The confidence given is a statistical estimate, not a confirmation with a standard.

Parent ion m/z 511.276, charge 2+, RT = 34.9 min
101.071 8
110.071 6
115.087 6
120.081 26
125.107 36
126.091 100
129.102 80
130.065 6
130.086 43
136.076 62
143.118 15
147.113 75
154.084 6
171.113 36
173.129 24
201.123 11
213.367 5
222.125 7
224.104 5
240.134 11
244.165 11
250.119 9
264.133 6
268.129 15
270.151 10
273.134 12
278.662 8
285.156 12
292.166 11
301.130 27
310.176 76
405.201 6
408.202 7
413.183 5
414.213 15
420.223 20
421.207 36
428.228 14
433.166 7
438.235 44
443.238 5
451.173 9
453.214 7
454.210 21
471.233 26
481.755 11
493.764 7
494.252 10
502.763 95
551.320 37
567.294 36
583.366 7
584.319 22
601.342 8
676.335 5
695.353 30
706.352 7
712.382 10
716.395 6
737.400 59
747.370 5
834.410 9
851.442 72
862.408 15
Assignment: [+42.0106]-KNWIQYK, 99%
Modifications: acetylation on the N-terminus
Calculated monoisotopic mass: 1020.5393 Da
Protein: Fibrinogen gamma chain (FGG, P02679)
Residues: 232-238
Taxon: Homo sapiens
Order not fixed by the main ion series: none
Assignments:
147.113	y1
310.176	y2
438.235	y3
551.320	y4
737.400	y5
851.442	y6
171.113	b1
285.156	b2
471.233	b3
584.319	b4
712.382	b5
129.102	y1-18
130.086	y1-17
292.166	y2-18
420.223	y3-18
421.207	y3-17
834.410	y6-17
268.129	b2-17
454.210	b3-17
567.294	b4-17
695.353	b5-17
143.118	a1
443.238	a3
502.763	prec-17^2
273.134	int(NW-28)
301.130	int(NW)
414.213	int(NWI)
428.228	int(WIQ)
101.071	immonium Q
136.076	immonium Y

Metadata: The sample is from Homo sapiens. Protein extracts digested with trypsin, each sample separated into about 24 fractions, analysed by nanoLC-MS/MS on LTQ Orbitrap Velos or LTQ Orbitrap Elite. Digestion was done with trypsin. Fragmentation by HCD.